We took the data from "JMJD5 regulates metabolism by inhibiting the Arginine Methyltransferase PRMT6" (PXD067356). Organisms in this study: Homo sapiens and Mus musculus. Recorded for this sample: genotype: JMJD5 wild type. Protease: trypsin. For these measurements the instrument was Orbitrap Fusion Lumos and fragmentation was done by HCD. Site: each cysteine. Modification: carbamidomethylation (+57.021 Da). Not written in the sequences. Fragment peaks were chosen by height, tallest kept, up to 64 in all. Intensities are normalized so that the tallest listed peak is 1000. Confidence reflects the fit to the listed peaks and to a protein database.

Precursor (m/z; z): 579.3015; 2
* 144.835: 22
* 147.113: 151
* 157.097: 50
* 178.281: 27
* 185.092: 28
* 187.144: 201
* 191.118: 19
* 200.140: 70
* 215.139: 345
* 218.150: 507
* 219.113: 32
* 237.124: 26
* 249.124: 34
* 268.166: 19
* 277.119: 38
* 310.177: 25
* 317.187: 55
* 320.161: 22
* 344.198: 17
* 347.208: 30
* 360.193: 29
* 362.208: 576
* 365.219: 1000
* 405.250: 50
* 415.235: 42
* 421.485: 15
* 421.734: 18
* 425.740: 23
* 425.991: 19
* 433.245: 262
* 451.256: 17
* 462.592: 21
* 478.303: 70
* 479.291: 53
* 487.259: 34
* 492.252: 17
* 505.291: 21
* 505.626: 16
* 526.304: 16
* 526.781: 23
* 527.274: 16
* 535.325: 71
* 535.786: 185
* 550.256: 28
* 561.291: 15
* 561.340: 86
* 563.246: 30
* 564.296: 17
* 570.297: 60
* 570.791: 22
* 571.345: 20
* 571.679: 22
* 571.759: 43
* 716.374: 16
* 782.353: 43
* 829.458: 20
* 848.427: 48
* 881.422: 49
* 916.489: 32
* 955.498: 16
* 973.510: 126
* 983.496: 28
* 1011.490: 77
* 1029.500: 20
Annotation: 147.113 [y1], 157.097 [a2], 185.092 [b2], 310.177 [y2], 415.235 [y6++], 487.259 [y8++], 526.781 [y9-H2O++], 527.274 [y9-NH3++], 535.786 [y9++], 570.297 [prec-H2O++], 570.791 [prec-NH3++], 716.374 [y5], 829.458 [y6], 848.427 [b8], 916.489 [y7], 955.498 [y8-H2O], 973.510 [y8], 983.496 [a9], 1011.490 [b9]
Likeliest peptide: SPGSLRYSYK (0.99)
PTMs: none
Elemental formula: C52H80N14O16
Calculated mass: 1156.5877 Da
Error: +0.7 ppm
Bond coverage: 7 of 9
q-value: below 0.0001
Observed mass: 1156.588 Da